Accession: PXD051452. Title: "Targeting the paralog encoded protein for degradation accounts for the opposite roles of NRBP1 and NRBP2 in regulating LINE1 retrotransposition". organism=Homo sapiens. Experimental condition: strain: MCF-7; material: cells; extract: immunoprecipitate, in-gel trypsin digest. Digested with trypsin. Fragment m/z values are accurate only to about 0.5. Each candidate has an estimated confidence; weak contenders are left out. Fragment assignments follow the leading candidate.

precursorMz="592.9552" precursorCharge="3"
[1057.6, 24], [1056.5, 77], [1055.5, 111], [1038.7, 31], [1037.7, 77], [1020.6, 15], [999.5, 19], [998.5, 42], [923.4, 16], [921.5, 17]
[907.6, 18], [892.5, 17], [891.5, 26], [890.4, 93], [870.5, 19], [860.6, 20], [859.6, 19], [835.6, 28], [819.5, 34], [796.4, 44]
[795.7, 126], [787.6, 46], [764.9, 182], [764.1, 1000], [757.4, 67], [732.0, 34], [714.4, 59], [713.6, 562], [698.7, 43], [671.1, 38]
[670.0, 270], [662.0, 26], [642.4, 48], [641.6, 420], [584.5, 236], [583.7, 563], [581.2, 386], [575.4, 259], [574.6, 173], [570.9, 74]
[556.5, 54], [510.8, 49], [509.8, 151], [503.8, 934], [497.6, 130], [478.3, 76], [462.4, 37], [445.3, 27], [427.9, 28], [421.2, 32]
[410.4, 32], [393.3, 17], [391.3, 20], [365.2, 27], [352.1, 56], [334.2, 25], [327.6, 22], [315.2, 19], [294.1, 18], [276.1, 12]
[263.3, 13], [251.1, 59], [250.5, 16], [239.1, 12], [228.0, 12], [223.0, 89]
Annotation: 223.0 a2; 251.1 b2; 334.2 b3-H2O; 352.1 b3; 421.2 b4-H2O; 509.8 y15^3; 575.4 b6-H2O; 641.6 y12^2 or b13^2; 670.0 y13^2; 713.6 y14^2; 757.4 y7; 764.1 y15^2; 890.4 b9-NH3; 891.5 b9-NH3 13C
Sequence: SYTSGPGSR[Methyl]ISSSSFSR
ID confidence: 35%
Neutral mass: 1775.844 Da